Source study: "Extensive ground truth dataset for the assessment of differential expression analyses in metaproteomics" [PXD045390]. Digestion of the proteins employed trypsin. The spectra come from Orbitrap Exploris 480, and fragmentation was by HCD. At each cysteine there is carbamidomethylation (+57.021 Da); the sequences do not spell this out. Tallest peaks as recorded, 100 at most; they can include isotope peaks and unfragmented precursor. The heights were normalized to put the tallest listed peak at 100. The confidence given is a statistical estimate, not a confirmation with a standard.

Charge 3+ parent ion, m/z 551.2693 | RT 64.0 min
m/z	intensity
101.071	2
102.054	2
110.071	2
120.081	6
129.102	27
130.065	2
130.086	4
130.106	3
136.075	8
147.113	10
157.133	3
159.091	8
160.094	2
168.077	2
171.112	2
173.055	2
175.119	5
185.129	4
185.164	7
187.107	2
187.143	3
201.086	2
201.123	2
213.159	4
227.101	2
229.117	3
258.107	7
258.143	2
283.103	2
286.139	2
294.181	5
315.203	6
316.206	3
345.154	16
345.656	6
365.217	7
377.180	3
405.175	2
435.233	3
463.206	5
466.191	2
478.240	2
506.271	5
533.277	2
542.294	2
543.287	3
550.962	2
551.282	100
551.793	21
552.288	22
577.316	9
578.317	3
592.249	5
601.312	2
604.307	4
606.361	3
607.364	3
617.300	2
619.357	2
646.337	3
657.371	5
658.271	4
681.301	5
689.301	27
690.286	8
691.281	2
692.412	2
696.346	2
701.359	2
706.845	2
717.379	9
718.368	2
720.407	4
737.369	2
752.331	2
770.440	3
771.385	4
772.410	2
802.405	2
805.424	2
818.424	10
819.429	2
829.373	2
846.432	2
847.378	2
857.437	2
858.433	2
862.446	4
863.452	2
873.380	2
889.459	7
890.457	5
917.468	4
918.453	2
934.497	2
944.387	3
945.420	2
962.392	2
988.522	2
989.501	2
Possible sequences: {"KFMAVIDGTPECQR": "99%"}
Intensity explained: 20%
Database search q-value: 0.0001
Neutral mass: 1650.786 Da
Identified fragments: 175.119 (y1), 463.206 (y3), 592.249 (y4), 689.301 (y5), 345.154 (y5²⁺), 847.378 (y7), 962.392 (y8), 478.240 (b4), 577.316 (b5), 805.424 (b7), 862.446 (b8), 944.387 (y8-H2O), 286.139 (internal IDG), 101.071 (Imm-Q), 102.054 (Imm-E), 120.081 (Imm-F), 345.656 (y5²⁺ M+1), 578.317 (b5 M+1), 863.452 (b8 M+1)
Probably co-isolated: KLQDGLDSWYKPAK/3 at m/z 550.29, with 147.113 (y1), 315.203 (y3), 542.294 (b5), 606.361 (y5), 857.437 (b8)